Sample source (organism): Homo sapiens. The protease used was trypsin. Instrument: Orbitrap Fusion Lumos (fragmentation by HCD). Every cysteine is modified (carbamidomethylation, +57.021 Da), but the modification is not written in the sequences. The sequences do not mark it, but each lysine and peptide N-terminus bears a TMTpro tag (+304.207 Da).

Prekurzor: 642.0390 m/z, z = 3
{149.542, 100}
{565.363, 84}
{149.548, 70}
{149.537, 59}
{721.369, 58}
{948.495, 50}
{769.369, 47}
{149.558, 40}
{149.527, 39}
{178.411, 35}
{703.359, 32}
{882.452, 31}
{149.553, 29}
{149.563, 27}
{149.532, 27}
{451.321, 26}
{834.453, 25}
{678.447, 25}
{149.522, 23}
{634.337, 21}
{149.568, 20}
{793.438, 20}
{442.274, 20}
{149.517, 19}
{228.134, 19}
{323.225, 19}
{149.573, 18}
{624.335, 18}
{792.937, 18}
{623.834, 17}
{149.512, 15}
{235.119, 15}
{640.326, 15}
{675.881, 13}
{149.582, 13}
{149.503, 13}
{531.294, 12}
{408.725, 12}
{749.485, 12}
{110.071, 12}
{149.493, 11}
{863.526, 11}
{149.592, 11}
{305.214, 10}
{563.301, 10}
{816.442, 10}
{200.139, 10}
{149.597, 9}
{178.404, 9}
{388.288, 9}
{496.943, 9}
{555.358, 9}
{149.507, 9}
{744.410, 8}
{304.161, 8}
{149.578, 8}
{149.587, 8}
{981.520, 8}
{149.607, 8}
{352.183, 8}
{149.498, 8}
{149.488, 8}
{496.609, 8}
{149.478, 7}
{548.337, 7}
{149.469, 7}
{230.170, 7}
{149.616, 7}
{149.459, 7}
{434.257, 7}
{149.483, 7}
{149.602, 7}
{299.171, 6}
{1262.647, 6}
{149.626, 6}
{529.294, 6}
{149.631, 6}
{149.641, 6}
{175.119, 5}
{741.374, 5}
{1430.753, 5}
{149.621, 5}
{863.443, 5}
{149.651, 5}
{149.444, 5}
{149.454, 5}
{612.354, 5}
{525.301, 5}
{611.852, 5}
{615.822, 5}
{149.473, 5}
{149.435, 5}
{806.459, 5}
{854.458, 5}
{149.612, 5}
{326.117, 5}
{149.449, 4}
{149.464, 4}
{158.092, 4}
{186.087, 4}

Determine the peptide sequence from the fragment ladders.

Converting the precursor at m/z 642.0390 (3+) to neutral mass gives 1923.095 Da.

y series (read from the C-terminus; start 19.018, water plus a proton):
y1 451.321: +432.303 = K(+304.21)
y2 565.363: +114.042 = N
y3 678.447: +113.084 = L/I
y4 749.485: +71.038 = A
y5 863.526: +114.041 = N
MH+ - last y ion: 1060.58 = a gap, left open

b ladder from the N-terminus, baseline proton = 1.007:
b1 434.257: +433.250 = E with the terminal +304.21
b2 563.301: +129.044 = E
b3 634.337: +71.036 = A
b4 721.369: +87.032 = S
b5 834.453: +113.084 = L/I
b6 948.495: +114.042 = N

Joining the ladders at b 948.495 and y 863.526: 113.09 = L/I

Matched to EEASINLNAINK, 1923.092 Da calc. Telling L from I takes more than these masses.

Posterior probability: 0.99
Ion assignments: {"y2": 565.36, "b4": 721.37, "b6": 948.50, "b4-H2O": 703.36, "y1": 451.32, "b5": 834.45, "y3": 678.45, "b3": 634.34, "y4": 749.49, "y5": 863.53, "cleaved tag": 305.21, "b2": 563.30, "b5-H2O": 816.44, "y2-NH3": 548.34, "b1": 434.26, "int(LNA)": 299.17, "a5": 806.46}